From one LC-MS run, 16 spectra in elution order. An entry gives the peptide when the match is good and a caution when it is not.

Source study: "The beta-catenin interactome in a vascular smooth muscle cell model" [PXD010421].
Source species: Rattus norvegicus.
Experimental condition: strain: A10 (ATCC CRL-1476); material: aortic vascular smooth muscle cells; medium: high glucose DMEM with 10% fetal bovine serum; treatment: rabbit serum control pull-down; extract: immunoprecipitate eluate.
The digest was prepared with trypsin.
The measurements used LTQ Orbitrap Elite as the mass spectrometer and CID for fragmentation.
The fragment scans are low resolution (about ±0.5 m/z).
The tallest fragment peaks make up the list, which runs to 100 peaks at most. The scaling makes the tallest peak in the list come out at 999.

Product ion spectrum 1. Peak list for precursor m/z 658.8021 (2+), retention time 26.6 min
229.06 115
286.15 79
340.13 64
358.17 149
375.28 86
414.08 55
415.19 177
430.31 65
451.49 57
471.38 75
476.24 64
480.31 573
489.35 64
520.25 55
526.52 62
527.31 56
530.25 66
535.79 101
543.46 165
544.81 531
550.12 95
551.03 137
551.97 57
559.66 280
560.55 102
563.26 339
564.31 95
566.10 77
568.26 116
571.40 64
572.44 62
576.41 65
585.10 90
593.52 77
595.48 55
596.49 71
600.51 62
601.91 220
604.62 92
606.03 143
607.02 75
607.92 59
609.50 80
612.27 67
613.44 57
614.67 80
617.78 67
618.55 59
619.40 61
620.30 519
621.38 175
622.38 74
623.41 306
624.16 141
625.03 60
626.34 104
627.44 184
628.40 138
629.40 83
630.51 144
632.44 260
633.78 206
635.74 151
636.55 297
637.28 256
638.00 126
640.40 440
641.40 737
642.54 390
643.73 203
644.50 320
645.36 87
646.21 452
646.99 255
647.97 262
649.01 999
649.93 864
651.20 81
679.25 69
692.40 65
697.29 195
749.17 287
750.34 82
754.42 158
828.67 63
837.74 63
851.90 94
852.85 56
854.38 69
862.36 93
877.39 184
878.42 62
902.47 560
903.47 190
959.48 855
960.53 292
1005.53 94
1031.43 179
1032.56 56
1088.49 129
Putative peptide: IDEPLEGSE(cam)DR
Match confidence: 40%
Alternative assignments: IDEPLEGSED(cam)R (35%)
Fragment ions (top candidate):
- b2, 229.06
- b3-18, 340.13
- b3, 358.17
- y6^2, 375.28
- y3, 476.24
- y8^2, 480.31
- y9^2, 544.81
- y4, 563.26
- y4 M+1, 564.31
- b5, 568.26
- y5, 620.30
- y5 M+1, 621.38
- b6-18, 679.25
- b6, 697.29
- y6, 749.17
- y6 M+1, 750.34
- b7, 754.42
- y7, 862.36
- y8, 959.48
- y8 M+1, 960.53
- y9, 1088.49

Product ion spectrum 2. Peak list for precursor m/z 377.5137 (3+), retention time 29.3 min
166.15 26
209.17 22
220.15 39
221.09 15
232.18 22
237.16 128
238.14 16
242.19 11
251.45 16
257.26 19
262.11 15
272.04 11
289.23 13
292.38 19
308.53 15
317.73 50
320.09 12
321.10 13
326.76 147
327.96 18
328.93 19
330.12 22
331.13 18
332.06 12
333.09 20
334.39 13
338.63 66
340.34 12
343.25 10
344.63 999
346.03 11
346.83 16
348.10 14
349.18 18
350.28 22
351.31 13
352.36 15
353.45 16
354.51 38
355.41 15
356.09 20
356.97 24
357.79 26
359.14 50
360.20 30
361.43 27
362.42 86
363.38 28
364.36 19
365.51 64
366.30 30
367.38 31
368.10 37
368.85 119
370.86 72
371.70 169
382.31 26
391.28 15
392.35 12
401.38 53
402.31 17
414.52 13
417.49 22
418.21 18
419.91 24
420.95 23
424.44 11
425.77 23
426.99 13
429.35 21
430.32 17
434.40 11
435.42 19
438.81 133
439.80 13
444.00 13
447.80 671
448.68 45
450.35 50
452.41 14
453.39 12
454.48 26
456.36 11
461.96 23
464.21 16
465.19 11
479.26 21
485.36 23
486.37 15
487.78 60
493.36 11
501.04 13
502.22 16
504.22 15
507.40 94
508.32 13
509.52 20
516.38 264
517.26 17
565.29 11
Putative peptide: VHIEIGPDGR with a calcium ion in place of two protons (+37.947 Da); the site is not settled
Match confidence: 90%
Fragment ions:
- a2, 209.17
- y2, 232.18
- b2, 237.16
- b6^2 or y9^3, 344.63
- b3, 350.28
- prec-18^3, 371.70
- y8-18^2, 438.81
- y8^2, 447.80
- y9-18^2, 507.40
- y9^2, 516.38

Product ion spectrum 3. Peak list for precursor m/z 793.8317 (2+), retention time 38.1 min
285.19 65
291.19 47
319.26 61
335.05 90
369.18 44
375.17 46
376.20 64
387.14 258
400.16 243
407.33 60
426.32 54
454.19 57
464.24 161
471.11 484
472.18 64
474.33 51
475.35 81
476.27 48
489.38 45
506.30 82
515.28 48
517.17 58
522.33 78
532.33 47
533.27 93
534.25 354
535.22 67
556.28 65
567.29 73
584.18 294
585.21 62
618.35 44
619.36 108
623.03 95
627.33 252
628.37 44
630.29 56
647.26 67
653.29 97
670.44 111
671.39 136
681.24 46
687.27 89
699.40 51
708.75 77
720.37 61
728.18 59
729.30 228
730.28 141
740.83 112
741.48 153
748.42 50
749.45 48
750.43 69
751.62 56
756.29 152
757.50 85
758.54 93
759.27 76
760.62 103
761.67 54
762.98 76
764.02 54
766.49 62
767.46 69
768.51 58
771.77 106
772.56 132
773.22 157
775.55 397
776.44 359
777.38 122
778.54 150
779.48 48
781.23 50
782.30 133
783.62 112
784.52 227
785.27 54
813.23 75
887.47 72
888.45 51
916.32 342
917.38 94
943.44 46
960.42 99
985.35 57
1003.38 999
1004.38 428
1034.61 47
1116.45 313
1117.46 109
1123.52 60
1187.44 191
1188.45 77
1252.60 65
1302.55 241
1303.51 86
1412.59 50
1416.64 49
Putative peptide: (cam)-INDALSC(cam)EYEC(cam)R
Match confidence: 90%
Fragment ions:
- b2, 285.19
- y2, 335.05
- b3, 400.16
- b4-17, 454.19
- y3, 464.24
- b4, 471.11
- b4 M+1, 472.18
- a5, 556.28
- b5-17, 567.29
- b5, 584.18
- b5 M+1, 585.21
- y4, 627.33
- y4 M+1, 628.37
- b6-18, 653.29
- b6, 671.39
- y11^2, 708.75
- y5, 756.29
- y6, 916.32
- y6 M+1, 917.38
- b8-17, 943.44
- b8, 960.42
- y7-18, 985.35
- y7, 1003.38
- y7 M+1, 1004.38
- y8, 1116.45
- y8 M+1, 1117.46
- b9, 1123.52
- y9, 1187.44
- y9 M+1, 1188.45
- b10, 1252.60
- y10, 1302.55
- y10 M+1, 1303.51
- b11, 1412.59
- y11, 1416.64

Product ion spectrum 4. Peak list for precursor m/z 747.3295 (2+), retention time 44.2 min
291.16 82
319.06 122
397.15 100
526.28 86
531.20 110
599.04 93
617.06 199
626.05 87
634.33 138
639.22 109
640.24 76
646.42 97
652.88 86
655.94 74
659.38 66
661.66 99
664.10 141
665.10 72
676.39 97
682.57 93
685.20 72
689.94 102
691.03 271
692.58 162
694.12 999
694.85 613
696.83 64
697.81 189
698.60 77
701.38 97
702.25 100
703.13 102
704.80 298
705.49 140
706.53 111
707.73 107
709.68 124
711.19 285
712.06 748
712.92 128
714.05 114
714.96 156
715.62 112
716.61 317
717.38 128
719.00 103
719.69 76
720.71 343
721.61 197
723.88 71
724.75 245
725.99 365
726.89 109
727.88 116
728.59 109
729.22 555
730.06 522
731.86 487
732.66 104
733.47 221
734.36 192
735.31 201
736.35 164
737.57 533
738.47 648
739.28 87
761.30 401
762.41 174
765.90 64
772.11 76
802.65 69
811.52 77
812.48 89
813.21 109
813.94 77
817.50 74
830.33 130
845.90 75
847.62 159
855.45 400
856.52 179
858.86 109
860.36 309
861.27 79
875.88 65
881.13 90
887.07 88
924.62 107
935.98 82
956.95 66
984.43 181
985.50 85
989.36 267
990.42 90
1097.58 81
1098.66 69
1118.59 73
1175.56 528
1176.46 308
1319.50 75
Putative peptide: (cam)-NFGEEVDDENLR
Match confidence: 70%
Fragment ions:
- a2, 291.16
- b2, 319.06
- y4, 531.20
- b5-17, 617.06
- b5, 634.33
- y5, 646.42
- b6, 733.47
- prec-18^2, 738.47
- y6, 761.30
- y6 M+1, 762.41
- b7-18, 830.33
- y7, 860.36
- y7 M+1, 861.27
- y8, 989.36
- y8 M+1, 990.42
- y9, 1118.59
- y10, 1175.56
- y10 M+1, 1176.46
- b11, 1319.50

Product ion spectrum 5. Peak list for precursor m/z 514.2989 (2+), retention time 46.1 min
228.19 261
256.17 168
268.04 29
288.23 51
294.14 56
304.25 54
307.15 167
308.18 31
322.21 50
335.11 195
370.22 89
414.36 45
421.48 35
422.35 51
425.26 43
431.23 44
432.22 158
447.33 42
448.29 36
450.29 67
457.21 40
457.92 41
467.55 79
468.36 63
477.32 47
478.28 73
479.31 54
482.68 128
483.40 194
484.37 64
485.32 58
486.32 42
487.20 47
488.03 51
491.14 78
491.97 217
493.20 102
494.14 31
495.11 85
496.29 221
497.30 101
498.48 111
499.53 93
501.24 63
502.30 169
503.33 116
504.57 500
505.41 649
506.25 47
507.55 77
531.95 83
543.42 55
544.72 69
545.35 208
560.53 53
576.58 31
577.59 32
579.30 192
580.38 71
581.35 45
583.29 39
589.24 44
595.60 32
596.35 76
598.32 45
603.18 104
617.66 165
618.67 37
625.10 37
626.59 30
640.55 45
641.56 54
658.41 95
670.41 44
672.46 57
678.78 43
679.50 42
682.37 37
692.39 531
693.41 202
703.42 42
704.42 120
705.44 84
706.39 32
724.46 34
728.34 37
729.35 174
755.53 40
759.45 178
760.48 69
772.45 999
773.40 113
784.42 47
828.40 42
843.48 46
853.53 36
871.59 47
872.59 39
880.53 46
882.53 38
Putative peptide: (cam)-VVNLLQER
Match confidence: 85%
Fragment ions:
- a2, 228.19
- b2, 256.17
- y2, 304.25
- b3, 370.22
- y3, 432.22
- b4, 483.40
- b4 M+1, 484.37
- prec-18^2, 505.41
- y4, 545.35
- b5-17, 579.30
- b5-17 M+1, 580.38
- b5, 596.35
- y5, 658.41
- b6, 724.46
- y6, 772.45
- y6 M+1, 773.40
- y7, 871.59

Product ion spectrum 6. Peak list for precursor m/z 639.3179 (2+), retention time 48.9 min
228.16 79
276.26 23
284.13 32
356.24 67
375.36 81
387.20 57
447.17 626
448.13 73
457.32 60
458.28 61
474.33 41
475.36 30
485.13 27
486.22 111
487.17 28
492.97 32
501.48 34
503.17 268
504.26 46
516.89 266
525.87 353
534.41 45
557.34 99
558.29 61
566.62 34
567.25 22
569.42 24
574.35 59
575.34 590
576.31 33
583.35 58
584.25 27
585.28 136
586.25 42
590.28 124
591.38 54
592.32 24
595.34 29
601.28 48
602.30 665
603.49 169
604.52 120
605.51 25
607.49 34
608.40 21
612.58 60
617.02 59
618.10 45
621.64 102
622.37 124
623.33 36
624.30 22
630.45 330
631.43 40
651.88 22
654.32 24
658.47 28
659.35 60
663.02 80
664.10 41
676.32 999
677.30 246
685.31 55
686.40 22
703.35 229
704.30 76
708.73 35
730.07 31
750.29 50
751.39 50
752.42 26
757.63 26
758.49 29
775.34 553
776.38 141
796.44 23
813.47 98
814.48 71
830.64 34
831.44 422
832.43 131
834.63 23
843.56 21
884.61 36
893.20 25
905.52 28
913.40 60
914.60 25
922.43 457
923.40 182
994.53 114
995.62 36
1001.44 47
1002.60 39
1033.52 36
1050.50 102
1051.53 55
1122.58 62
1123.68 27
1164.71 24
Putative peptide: GAVQFVTQYQH
Match confidence: 99%
Fragment ions:
- b3, 228.16
- y2, 284.13
- b4, 356.24
- y3, 447.17
- y3 M+1, 448.13
- b5-17, 486.22
- b5-17 M+1, 487.17
- b5, 503.17
- b5 M+1, 504.26
- y8-18^2, 516.89
- y8^2, 525.87
- y4-18, 557.34
- a6, 574.35
- y4, 575.34
- y4 M+1, 576.31
- b6-17, 585.28
- b6-17 M+1, 586.25
- b6, 602.30
- b6 M+1, 603.49
- prec-18^2, 630.45
- y5, 676.32
- y5 M+1, 677.30
- b7-18, 685.31
- b7, 703.35
- b7 M+1, 704.30
- y6, 775.34
- y6 M+1, 776.38
- b8-18, 813.47
- b8, 831.44
- b8 M+1, 832.43
- y7, 922.43
- y7 M+1, 923.40
- b9, 994.53
- b9 M+1, 995.62
- y8, 1050.50
- y8 M+1, 1051.53
- b10, 1122.58
- b10 M+1, 1123.68

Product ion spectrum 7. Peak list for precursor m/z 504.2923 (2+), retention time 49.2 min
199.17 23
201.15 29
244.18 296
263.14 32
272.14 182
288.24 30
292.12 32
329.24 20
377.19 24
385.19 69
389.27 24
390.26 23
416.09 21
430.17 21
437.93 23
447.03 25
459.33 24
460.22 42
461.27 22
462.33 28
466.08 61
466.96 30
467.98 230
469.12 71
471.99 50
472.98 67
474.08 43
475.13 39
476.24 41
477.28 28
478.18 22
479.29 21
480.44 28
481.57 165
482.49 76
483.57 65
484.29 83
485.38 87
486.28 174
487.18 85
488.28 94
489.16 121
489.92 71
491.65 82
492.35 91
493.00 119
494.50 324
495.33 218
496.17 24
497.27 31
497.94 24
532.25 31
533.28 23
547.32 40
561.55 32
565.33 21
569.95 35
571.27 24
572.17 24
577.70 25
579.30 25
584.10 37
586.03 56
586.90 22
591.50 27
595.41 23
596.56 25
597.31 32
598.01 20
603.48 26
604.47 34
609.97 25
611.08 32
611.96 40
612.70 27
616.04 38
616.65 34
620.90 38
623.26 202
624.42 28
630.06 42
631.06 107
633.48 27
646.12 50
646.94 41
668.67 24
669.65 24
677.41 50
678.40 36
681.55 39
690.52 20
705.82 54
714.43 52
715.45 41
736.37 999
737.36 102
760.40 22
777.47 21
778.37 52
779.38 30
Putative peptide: (cam)-TIIFVETK
Match confidence: 40%
Fragment ions:
- a2, 244.18
- b2, 272.14
- y3, 377.19
- b3, 385.19
- y4, 476.24
- b4, 532.25
- y5, 623.26
- y5 M+1, 624.42
- y6, 736.37
- y6 M+1, 737.36
- b6, 760.40

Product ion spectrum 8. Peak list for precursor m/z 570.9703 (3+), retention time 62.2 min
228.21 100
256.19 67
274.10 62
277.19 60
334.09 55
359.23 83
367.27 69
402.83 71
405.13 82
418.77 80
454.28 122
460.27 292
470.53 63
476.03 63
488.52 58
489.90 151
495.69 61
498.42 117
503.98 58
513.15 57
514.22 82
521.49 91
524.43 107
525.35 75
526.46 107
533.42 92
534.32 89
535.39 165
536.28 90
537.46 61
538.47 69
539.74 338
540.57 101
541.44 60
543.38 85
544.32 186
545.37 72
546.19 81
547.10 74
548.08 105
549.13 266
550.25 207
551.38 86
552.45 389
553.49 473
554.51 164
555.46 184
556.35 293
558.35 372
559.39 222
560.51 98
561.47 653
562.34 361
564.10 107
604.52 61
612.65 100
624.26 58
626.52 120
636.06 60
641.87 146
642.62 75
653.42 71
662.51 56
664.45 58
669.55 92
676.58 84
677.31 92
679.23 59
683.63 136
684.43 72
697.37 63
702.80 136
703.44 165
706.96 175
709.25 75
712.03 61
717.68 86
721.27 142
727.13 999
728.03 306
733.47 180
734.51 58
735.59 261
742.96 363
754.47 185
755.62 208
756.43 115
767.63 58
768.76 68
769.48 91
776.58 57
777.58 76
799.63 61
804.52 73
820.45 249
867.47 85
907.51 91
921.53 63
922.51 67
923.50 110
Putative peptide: no peptide assigned

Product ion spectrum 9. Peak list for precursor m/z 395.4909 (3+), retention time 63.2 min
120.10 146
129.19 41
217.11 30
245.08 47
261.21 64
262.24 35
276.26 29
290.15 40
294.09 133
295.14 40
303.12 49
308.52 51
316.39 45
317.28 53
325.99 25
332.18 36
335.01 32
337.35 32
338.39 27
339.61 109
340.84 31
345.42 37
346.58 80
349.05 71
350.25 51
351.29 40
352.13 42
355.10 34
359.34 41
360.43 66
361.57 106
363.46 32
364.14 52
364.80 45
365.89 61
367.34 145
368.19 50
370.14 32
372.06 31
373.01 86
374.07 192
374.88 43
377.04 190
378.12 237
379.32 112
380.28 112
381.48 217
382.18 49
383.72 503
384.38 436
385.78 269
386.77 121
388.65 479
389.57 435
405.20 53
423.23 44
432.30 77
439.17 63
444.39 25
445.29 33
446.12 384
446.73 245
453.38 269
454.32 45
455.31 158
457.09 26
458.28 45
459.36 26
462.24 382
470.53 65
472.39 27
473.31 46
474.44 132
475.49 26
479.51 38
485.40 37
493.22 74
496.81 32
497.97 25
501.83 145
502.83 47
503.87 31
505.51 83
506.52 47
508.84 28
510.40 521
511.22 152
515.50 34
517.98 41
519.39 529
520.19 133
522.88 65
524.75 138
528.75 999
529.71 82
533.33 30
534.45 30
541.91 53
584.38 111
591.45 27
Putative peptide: no confident match

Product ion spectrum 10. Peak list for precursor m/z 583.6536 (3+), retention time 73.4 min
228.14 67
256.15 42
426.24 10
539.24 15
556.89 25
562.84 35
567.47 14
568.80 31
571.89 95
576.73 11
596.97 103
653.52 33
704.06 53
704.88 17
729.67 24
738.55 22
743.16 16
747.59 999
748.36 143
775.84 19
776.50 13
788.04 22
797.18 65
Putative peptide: VVKAASGALRNLAVDAR with a calcium ion in place of two protons (+37.947 Da); the site is not settled
Match confidence: 40%
Fragment ions:
- y2-18, 228.14
- y10^2, 568.80
- y11^2, 596.97
- b16^2, 788.04

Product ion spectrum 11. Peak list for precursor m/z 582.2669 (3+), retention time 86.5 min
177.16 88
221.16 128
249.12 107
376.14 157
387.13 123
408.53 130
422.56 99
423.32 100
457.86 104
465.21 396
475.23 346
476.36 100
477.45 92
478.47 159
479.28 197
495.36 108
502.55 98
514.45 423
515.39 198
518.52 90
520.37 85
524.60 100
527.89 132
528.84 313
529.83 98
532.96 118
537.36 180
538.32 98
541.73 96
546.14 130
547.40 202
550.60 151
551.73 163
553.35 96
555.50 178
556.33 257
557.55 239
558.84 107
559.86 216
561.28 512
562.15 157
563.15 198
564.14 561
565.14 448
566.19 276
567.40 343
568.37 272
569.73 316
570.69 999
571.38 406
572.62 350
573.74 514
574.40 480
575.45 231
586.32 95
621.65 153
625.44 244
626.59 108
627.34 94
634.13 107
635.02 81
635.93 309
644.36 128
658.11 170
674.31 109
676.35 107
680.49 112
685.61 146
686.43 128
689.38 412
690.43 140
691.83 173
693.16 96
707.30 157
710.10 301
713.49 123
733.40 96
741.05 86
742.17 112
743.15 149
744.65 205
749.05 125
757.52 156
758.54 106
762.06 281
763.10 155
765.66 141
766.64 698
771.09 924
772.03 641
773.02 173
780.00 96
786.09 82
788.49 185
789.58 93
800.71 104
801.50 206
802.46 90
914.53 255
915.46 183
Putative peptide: GFGTDEQAIVDVVSNR, carrying a calcium ion in place of two protons (+37.947 Da) at an undetermined site
Match confidence: 90%
Fragment ions:
- a2, 177.16
- y3, 376.14
- y4, 475.23
- y4 M+1, 476.36
- b9^2, 479.28
- b10^2, 528.84
- y5, 574.40
- y5 M+1, 575.45
- b11^2, 586.32
- b12^2, 635.93
- b13^2, 685.61
- y6, 689.38
- y6 M+1, 690.43
- y12^2, 691.83
- y14^2, 771.09
- b15^2, 786.09
- y7, 788.49
- y7 M+1, 789.58

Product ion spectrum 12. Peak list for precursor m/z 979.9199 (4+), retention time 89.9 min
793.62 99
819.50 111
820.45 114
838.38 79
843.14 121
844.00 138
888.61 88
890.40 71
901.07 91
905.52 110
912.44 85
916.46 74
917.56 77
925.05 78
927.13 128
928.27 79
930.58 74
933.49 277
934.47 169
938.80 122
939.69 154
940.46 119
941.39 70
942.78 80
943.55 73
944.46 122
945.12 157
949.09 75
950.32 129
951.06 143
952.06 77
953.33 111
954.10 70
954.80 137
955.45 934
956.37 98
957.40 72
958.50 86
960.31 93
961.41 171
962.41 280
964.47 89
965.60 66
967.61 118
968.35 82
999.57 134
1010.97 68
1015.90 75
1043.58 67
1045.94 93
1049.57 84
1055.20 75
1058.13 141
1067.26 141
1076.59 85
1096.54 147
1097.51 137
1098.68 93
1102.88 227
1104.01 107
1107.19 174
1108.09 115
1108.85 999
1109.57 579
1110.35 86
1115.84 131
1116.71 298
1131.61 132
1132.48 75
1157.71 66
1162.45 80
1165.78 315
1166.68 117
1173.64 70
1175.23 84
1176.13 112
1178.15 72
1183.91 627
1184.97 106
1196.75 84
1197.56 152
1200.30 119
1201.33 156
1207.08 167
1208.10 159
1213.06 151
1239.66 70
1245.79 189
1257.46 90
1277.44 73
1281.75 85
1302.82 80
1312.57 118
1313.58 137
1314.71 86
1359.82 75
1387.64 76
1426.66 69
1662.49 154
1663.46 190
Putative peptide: none found

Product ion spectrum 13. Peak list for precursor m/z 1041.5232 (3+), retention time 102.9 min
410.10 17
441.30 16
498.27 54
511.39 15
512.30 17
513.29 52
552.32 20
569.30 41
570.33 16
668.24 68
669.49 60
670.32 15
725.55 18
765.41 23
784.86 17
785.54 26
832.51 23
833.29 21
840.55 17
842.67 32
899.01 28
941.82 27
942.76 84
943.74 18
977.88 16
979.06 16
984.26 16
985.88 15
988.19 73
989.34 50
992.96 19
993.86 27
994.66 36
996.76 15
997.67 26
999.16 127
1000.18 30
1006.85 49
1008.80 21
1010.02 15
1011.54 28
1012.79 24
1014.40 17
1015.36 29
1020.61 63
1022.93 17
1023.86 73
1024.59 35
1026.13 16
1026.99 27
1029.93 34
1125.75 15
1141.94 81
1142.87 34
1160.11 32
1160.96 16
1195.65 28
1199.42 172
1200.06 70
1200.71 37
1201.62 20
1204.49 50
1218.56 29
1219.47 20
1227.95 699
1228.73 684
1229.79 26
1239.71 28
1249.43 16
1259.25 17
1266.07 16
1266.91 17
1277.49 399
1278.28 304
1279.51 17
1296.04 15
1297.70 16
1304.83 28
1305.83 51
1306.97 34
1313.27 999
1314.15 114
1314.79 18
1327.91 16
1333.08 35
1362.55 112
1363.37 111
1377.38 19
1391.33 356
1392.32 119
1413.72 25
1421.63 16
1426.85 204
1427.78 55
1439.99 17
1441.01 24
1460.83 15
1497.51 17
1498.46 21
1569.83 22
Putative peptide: AAQAGVAVGDWVLSIDGEN(deam)AGSLTHIEAQNK
Match confidence: 40%
Alternative assignments: AAQAGVAVGDWVLSIDGENAGSLTHIEAQN(deam)K (25%); AAQAGVAVGDWVLSIDGENAGSLTHIEAQ(deam)NK (15%)
Fragment ions (top candidate):
- b6, 498.27
- b7, 569.30
- b7 M+1, 570.33
- b8, 668.24
- y15^2, 785.54
- y18^2, 942.76
- y19^2, 999.16
- y21^2, 1141.94
- y22^2, 1199.42
- y23^2, 1227.95
- y24^2, 1277.49
- y25^2, 1313.27
- y26^2, 1362.55
- y27^2, 1391.33
- y28^2, 1426.85
- y15, 1569.83

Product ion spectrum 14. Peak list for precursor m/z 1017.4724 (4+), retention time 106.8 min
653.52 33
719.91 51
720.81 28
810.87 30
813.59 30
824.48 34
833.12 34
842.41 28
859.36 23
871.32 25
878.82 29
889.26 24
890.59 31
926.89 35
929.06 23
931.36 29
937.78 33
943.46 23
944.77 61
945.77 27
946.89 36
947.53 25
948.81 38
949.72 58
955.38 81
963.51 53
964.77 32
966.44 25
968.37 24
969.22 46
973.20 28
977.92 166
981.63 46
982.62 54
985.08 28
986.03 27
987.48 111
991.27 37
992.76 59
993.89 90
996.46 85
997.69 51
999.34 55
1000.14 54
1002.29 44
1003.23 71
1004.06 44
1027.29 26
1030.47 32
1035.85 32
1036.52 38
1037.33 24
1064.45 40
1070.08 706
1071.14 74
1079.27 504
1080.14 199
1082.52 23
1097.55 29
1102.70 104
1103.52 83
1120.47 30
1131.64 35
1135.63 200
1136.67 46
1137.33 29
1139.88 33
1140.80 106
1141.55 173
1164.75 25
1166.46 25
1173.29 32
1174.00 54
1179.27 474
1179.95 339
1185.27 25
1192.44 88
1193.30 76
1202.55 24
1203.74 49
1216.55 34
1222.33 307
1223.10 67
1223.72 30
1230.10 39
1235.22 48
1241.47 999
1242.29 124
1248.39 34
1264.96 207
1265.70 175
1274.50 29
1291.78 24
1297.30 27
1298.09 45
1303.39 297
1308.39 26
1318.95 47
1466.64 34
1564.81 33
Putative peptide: SADAGEDNVTEQTN(deam)HIIIPSYASWFDYNC(cam)IHVIER isolated at M+1
Match confidence: 55%
Alternative assignments: SADAGEDN(deam)VTEQTNHIIIPSYASWFDYNC(cam)IHVIER isolated at M+1 (15%); SADAGEDNVTEQ(deam)TNHIIIPSYASWFDYNC(cam)IHVIER isolated at M+1 (15%)
Fragment ions (top candidate):
- b9, 859.36
- b18^2, 955.38
- y26^3, 1070.08
- y17^2, 1079.27
- y18^2, 1135.63
- y29^3, 1179.27
- y19^2, 1192.44
- y9, 1203.74
- y30^3, 1222.33
- y31^3, 1241.47
- y32^3, 1264.96
- y33^3, 1303.39

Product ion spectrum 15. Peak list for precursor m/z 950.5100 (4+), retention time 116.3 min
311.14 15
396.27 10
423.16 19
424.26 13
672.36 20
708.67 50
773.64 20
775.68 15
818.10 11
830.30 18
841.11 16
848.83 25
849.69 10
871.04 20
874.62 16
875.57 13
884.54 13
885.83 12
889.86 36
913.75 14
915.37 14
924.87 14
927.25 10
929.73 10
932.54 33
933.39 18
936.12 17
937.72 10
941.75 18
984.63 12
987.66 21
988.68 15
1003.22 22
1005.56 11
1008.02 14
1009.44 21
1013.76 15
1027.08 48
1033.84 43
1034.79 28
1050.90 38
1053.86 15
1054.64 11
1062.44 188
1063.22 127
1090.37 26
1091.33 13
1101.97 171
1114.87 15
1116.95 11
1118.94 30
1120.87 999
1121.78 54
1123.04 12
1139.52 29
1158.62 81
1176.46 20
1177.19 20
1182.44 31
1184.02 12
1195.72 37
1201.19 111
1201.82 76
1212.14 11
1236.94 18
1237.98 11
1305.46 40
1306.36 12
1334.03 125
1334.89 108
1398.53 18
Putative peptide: not identified

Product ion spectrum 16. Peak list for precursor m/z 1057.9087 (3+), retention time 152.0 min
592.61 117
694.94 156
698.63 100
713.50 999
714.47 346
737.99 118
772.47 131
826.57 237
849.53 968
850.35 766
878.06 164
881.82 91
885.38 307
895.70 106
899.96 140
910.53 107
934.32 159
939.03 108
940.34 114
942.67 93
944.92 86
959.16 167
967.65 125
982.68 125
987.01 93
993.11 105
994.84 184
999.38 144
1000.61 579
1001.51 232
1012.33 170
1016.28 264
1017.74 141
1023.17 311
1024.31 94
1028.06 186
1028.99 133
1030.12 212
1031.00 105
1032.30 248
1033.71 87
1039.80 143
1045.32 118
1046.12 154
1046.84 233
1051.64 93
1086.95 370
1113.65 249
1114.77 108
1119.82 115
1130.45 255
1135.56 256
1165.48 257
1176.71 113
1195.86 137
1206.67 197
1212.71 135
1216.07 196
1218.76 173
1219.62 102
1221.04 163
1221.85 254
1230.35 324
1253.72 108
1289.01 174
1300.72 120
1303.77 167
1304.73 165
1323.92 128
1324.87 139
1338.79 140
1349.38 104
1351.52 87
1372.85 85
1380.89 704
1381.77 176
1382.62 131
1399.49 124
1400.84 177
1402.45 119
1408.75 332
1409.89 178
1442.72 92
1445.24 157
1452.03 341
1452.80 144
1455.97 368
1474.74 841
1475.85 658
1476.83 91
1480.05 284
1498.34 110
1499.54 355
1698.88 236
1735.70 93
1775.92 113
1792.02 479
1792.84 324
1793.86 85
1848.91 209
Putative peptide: (cam)-LVAAPLFELYDNAPGYGPIISSLPQLLSR
Match confidence: 55%
Alternative assignments: LVAAPLFE(cam)LYDNAPGYGPIISSLPQLLSR (10%); LVAAPLFELYD(cam)NAPGYGPIISSLPQLLSR (5%)
Fragment ions (top candidate):
- y6, 713.50
- y6 M+1, 714.47
- y14^2, 772.47
- y7, 826.57
- y16^2, 849.53
- y17^2, 885.38
- y9, 1000.61
- y9 M+1, 1001.51
- b19^2, 1030.12
- b20^2, 1086.95
- y10, 1113.65
- y10 M+1, 1114.77
- b23^2, 1230.35
- y12, 1323.92
- y13, 1380.89
- y13 M+1, 1381.77
- b26^2, 1399.49
- y27^2, 1452.03
- b27^2, 1455.97
- b13, 1474.74
- b13 M+1, 1475.85
- b28^2, 1499.54
- b16, 1792.02
- b16 M+1, 1792.84
- b17, 1848.91